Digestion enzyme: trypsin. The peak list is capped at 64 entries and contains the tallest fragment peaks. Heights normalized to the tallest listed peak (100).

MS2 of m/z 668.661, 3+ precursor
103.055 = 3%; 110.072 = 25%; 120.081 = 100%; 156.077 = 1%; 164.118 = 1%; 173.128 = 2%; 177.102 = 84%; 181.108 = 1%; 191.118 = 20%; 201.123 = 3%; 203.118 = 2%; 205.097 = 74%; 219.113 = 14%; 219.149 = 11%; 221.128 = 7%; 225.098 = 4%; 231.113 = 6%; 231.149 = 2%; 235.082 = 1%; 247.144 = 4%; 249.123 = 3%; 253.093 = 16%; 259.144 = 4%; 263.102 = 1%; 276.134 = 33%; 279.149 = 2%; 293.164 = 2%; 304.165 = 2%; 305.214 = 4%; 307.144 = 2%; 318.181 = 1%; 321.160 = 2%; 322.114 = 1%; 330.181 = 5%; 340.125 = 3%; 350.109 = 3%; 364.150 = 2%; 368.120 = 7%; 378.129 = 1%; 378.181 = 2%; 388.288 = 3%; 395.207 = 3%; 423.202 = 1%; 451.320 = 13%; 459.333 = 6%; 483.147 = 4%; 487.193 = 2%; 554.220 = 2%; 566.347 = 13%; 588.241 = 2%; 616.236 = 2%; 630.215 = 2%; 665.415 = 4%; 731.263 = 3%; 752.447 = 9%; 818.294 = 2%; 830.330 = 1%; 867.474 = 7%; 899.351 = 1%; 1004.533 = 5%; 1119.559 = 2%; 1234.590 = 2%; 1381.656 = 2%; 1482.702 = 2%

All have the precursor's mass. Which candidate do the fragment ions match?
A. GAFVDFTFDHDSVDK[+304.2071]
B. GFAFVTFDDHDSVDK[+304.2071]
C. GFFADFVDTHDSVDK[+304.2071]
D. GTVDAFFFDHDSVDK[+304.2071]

B
b and y ions matched in the spectrum: 8 for A, 13 for B, 8 for C and 7 for D.

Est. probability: 0.99
Fragment ions: 451.320 y1+, 566.347 y2+, 665.415 y3+, 752.447 y4+, 867.474 y5+, 1004.533 y6+, 1119.559 y7+, 1234.590 y8+, 1381.656 y9+, 1482.702 y10+, 205.097 b2+, 276.134 b3+, 423.202 b4+, 177.102 a2+, 395.207 a4+, 173.128 int(VT-CO), 191.118 int(FA-CO), 201.123 int(VT), 219.113 int(FA), 219.149 int(FV-CO), 221.128 int(TF-CO), 225.098 int(DH-CO), 231.113 int(TF-H2O), 247.144 int(FV), 249.123 int(TF), 253.093 int(DH), 263.102 int(FD), 318.181 int(AFV), 322.114 int(HDS-H2O), 340.125 int(HDS), 364.150 int(TFD), 368.120 int(DDH), 378.129 int(FDD), 483.147 int(DDHD), 110.072 imm H, 120.081 imm F, 305.214 whole tag